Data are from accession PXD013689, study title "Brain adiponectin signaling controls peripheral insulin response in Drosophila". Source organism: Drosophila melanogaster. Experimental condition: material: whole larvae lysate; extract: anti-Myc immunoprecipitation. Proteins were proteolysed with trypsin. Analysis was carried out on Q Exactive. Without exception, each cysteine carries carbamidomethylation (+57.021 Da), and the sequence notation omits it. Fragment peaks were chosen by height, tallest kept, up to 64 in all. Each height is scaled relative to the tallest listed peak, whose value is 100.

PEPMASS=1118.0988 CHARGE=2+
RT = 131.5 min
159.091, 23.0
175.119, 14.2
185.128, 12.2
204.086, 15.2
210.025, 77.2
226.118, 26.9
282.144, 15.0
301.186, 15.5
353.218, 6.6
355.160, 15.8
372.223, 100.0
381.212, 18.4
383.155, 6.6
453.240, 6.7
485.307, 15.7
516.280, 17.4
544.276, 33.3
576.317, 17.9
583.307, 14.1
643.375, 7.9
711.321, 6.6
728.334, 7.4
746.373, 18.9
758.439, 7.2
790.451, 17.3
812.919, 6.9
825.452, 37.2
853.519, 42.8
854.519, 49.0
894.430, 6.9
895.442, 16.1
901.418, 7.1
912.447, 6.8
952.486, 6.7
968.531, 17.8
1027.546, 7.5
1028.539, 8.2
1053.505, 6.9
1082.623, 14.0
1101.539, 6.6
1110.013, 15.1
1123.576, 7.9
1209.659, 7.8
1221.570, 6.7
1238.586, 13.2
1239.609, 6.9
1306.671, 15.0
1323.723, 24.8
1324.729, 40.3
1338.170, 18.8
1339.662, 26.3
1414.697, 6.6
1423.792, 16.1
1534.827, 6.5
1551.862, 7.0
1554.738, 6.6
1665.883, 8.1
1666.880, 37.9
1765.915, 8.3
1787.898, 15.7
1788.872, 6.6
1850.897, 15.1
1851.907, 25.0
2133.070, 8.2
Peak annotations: y(3) (372.223), y(4) (485.307), y(6) (643.375), y(8) (853.519), y(9) (968.531), y(12) (1323.723), y(15) (1665.883), b(2) (185.128), b(5)-H2O (453.240), b(9)-NH3 (895.442)
Peptide: ALANTVDQVNQLDPLSALPQK - strong
Mods: none
Calculated monoisotopic mass: 2234.1907 Da
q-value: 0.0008
Source protein: Short stop, isoform H (shot, A1Z9J3)
Measured neutral mass: 2234.183 Da
Order taken from the database: A1-L2, A3-V6, D7-V9, N10-L12, P14-L15, S16-A17, P19-K21